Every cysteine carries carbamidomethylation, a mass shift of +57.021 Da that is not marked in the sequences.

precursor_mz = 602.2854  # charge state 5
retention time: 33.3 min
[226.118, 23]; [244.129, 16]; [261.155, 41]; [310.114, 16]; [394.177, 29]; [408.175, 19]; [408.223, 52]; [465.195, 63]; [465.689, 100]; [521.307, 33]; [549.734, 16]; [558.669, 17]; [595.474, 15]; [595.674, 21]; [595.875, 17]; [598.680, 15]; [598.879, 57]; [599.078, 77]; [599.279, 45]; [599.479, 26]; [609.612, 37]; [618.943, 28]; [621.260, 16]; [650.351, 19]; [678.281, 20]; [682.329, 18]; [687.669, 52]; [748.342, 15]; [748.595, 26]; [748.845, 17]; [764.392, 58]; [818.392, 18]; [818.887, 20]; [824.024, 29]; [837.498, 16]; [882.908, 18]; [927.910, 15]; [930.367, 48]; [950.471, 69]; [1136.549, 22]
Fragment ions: 244.129 is y2-NH3 | 261.155 is y2 | 310.114 is internal-GHD | 408.175 is b8-NH3(2+) | 408.223 is y3 | 465.195 is b9-H2O(2+) | 465.689 is b9-NH3(2+) | 521.307 is y4 | 549.734 is b11-NH3(2+) | 598.680 is parent-H2O(5+) | 598.879 is parent-NH3(5+) | 599.078 is parent-NH3(5+) 13C | 599.279 is parent-NH3(5+) 13C2 | 599.479 is parent-NH3(5+) 13C3 | 621.260 is b6-NH3 | 650.351 is y5 | 678.281 is b7-NH3 | 687.669 is y16(3+) | 764.392 is y6 | 818.392 is y12(2+) | 818.887 is y12(2+) 13C | 882.908 is y13(2+) | 927.910 is b17-NH3(2+) | 930.367 is b9-NH3 | 950.471 is y7 | 1136.549 is y8
Top candidate: QDTHGVGHDPAKEFTNHWWNELFNK
Confidence: probable, 90%
Formula: C136H187N39O40
Error: +3.6 ppm
Share of listed intensity explained: 76%
From protein: G patch domain-containing protein 4 (GPATCH4, Q5T3I0)
Protein positions: 47-71

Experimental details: The analysed material came from Homo sapiens. Conditions of this sample: strain: HEK293T; material: cells. Protease used: trypsin. Which fragmentation method? HCD.